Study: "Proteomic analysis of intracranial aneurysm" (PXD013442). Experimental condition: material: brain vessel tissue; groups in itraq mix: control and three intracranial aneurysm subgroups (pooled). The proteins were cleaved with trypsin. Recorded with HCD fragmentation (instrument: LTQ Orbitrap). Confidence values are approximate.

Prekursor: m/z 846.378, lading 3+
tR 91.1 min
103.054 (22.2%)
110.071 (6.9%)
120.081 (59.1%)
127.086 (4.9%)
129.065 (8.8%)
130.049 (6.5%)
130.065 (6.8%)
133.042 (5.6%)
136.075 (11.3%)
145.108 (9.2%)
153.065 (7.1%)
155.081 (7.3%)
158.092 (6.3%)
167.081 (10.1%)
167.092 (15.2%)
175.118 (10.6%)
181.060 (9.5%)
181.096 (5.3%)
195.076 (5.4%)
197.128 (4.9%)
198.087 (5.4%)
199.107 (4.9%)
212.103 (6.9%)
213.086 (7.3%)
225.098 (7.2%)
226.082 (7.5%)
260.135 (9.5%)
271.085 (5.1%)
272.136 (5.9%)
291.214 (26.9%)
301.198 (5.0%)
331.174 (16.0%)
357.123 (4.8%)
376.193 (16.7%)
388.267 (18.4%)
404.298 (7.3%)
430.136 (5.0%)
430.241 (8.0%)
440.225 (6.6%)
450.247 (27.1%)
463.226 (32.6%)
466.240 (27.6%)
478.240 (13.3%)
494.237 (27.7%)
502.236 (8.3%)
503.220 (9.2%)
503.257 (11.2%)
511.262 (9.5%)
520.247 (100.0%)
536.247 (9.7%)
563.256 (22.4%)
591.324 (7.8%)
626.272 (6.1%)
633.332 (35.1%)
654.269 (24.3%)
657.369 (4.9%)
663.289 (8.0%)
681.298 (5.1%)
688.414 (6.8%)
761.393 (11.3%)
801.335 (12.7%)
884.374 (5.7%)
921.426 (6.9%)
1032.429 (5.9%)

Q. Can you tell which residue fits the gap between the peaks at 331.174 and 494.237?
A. With a residue mass of 163.063, tyrosine (Y) matches the gap of 163.063.

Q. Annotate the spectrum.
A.
120.081 → immonium F
133.042 → immonium C(cam)
136.075 → immonium Y
145.108 → cleaved tag
158.092 → y1-NH3
175.118 → y1
272.136 → y2-NH3
331.174 → b2
376.193 → y3
463.226 → y4
466.240 → a3
494.237 → b3
502.236 → y5-H2O
503.220 → y5-NH3
520.247 → y5
626.272 → a4
633.332 → y6
654.269 → b4
761.393 → y7
801.335 → b5
884.374 → b6-H2O
921.426 → y8

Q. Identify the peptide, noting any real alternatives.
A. [+144.1021]-EGYC[+57.0215]FTEVLQNMC[+57.0215]QIGSSNR 99%

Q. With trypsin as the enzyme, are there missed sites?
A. The peptide contains none.

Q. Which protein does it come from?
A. Fibrillin-1 (FBN1, P35555), residues 2336 to 2355.

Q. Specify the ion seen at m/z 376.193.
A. The ion y3 accounts for m/z 376.193: the last 3 residues (SNR), charge 1+.

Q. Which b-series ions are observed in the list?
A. b2, b3, b4 and b5.